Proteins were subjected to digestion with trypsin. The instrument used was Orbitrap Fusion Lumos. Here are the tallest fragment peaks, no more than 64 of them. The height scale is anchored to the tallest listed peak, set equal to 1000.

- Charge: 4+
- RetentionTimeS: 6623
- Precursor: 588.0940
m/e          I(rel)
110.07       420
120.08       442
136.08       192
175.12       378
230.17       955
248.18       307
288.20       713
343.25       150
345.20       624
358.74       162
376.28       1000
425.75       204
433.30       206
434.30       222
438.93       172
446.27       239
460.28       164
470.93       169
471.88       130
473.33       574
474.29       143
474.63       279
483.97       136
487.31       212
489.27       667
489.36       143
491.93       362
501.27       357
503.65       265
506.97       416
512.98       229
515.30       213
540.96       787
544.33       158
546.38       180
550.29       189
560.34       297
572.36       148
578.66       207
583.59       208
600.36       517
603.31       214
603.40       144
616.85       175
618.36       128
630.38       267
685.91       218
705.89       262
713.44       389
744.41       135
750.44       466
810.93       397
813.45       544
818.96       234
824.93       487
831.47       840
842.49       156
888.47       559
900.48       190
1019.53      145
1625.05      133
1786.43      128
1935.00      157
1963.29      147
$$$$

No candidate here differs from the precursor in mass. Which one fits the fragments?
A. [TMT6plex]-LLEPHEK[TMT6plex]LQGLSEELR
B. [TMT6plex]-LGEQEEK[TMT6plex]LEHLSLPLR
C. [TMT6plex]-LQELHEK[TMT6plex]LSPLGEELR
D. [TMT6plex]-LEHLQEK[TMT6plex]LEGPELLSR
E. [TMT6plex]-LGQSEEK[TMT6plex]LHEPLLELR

[TMT6plex]-LQELHEK[TMT6plex]LSPLGEELR, choice C.

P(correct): 0.99
Peak labels: 175.12 -> y1 | 288.20 -> y2 | 603.31 -> y5 | 813.45 -> y7 | 900.48 -> y8 | 685.91 -> y10++ | 750.44 -> y11++ | 818.96 -> y12++ | 343.25 -> b1 | 600.36 -> b3 | 713.44 -> b4 | 425.75 -> b5++ | 446.27 -> b7+++ | 483.97 -> b8+++ | 512.98 -> b9+++ | 572.36 -> a3 | 583.59 -> parent-H2O++++ | 110.07 -> Imm-H | 230.17 -> cleaved tag